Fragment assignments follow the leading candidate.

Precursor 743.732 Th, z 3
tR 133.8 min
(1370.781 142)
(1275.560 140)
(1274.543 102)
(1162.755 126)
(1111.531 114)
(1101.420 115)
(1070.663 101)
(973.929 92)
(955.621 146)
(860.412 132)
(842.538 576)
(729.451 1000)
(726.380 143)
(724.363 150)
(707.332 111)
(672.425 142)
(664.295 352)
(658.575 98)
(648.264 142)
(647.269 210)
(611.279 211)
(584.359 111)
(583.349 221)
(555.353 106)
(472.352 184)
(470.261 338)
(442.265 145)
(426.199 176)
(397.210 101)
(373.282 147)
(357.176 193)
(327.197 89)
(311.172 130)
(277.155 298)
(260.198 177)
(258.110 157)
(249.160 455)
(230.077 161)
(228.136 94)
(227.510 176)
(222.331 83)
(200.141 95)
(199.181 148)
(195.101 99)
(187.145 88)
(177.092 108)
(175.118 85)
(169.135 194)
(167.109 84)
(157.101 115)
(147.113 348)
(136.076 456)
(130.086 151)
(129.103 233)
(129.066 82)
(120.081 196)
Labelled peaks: {"147.11": "y1", "260.20": "y2", "373.28": "y3", "187.15": "y3^2", "472.35": "y4", "672.43": "y6", "729.45": "y7", "842.54": "y8", "955.62": "y9", "277.16": "b2", "664.30": "b6", "860.41": "b8", "129.10": "y1-H2O", "130.09": "y1-NH3", "584.36": "y5-NH3", "647.27": "b6-NH3", "249.16": "a2", "129.07": "int GA", "200.14": "int NL-CO", "228.14": "int NL", "230.08": "int ND", "258.11": "int GAE", "311.17": "int NPV", "357.18": "int GAEV", "426.20": "int PVND", "611.28": "int PVNDAN", "136.08": "imm Y"}
Rank 1: LYESGNPVNDANLLGAEVLIK (99%)
Mods: none; Molecular formula: C99H161N25O33; Explained intensity: 63%; Bond coverage: 11 of 20; Neutral mass: 2228.174 Da; Peptide ends: one end was not made by the enzyme

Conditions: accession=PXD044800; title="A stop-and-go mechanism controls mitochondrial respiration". Sample source (organism): Saccharomyces cerevisiae. Conditions of this sample: material: mitochondria. The digest was prepared with trypsin. Measurements were performed with Orbitrap Exploris 480 as the instrument.